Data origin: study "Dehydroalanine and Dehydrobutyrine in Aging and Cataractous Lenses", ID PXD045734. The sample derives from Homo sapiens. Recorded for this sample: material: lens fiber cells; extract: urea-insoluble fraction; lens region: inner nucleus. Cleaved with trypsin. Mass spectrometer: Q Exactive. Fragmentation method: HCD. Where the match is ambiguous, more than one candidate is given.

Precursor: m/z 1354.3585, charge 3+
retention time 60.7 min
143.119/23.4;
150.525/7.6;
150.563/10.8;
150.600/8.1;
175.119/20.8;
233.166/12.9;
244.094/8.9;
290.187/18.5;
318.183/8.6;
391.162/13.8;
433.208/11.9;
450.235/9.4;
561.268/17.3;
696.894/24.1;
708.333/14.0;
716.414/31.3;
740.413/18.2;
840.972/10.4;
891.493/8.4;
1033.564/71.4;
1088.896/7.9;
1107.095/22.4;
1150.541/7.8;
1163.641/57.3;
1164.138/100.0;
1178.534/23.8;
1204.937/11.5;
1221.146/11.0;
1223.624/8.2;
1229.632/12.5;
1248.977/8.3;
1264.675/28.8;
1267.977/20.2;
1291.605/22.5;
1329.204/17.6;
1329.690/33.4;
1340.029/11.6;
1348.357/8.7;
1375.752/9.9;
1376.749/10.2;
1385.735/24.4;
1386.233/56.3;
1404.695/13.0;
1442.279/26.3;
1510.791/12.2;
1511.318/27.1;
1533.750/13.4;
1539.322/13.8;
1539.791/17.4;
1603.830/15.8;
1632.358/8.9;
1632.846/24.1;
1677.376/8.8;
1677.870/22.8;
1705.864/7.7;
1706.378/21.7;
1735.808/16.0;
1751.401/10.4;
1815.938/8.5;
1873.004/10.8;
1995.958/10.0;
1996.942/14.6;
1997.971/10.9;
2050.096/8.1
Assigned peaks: nothing assigned
Sequence: unidentified
Neutral mass: 4060.054 Da